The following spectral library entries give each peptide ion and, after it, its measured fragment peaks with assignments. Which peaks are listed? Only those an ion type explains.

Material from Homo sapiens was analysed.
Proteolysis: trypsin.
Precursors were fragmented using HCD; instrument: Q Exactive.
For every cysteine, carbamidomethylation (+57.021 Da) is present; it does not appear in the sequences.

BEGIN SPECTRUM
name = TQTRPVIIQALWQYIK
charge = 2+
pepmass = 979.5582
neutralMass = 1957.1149
Ion m/z;I;label
112.087;17;imm R-NH3
129.102;61;y1-H2O
130.086;27;y1-NH3
136.075;100;imm Y
147.113;45;y1
159.091;80;imm W
212.102;12;b2-H2O
213.086;13;b2-NH3
230.113;24;b2
260.196;14;y2
554.827;24;b10++
796.471;19;b7
1108.647;17;b10
1193.743;22;a11
1221.730;32;b11
1407.802;13;b12
END SPECTRUM
How sure: almost certain, 99%

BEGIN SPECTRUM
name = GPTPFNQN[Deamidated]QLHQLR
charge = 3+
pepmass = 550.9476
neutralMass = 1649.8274
Ion m/z;I;label
110.071;20;imm H
120.080;27;imm F
127.086;75;a2
155.081;62;b2
158.092;4;y1-NH3
171.112;7;internal PT-CO
175.119;25;y1
181.097;4;internal PT-H2O
199.107;5;internal PT
217.133;29;internal PF-CO
228.134;8;a3
238.119;5;b3-H2O
243.108;5;internal NQ
244.092;7;internal QN[Deamidated]
245.128;10;internal PF
251.149;5;internal LH
256.128;41;b3
262.117;5;internal FN
266.123;6;internal HQ
277.164;8;y4++
288.202;10;y2
359.170;6;internal PFN
379.206;7;internal QLH
389.222;6;y6-NH3++
397.733;6;y6++
416.260;17;y3
455.248;5;y7++
465.907;44;y11+++
499.590;10;y12+++
510.764;5;y8-NH3++
536.286;6;y4-NH3
544.944;32;parent-H2O+++
553.319;27;y4
567.784;4;y9-NH3++
576.299;12;y9++
602.253;6;internal PFNQN[Deamidated]
641.325;3;y10-NH3++
649.834;12;y10++
666.402;19;y5
689.844;7;y11-NH3++
698.357;100;y11++
748.883;20;y12++
777.434;5;y6-NH3
794.455;24;y6
892.468;4;y7-NH3
909.483;18;y7
1037.541;6;y8
1134.550;4;y9-NH3
1151.583;7;y9
1298.651;4;y10
END SPECTRUM
How sure: almost certain, 99%